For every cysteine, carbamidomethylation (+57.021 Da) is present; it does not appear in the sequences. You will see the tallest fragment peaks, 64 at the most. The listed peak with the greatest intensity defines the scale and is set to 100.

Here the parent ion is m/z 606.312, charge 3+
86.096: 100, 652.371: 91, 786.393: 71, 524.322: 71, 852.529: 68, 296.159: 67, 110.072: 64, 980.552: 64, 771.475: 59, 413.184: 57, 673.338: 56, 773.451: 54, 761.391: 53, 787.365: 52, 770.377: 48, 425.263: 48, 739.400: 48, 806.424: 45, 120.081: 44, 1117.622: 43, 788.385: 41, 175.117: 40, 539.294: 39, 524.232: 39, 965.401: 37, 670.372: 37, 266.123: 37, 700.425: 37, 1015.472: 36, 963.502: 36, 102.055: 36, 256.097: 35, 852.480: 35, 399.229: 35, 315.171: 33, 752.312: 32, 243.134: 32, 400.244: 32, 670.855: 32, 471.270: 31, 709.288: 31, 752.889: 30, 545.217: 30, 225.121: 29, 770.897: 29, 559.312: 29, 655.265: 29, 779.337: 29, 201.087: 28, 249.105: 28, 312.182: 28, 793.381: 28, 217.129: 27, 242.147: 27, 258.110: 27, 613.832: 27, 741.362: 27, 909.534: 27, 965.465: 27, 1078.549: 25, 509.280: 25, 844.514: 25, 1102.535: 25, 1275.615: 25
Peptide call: [-17.0265]-QALEQFHQLSQVLHR (0.99)
Calculated monoisotopic mass: 1815.9380 Da
Share of listed intensity explained: 31%
Bonds covered: 9 of 14
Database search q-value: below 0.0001
Order not shown by the fragments: Q1-L3, E4-F6, S10-Q11
Interpreted peaks: 86.096 [immonium L/I], 524.322 [y4], 296.159 [b3], 110.072 [immonium H], 980.552 [y8], 761.391 [y12++], 425.263 [y3], 120.081 [immonium F], 1117.622 [y9], 175.117 [y1], 102.055 [immonium E], 752.889 [y12-NH3++], 559.312 [y9++], 312.182 [y2], 965.465 [b8], 1078.549 [b9], 1275.615 [b11-H2O]

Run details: Sample source (organism): Homo sapiens. Experimental condition: material: induced pluripotent stem cells; strain: 32R1-P32. Digestion: trypsin. Spectra from TripleTOF 5600.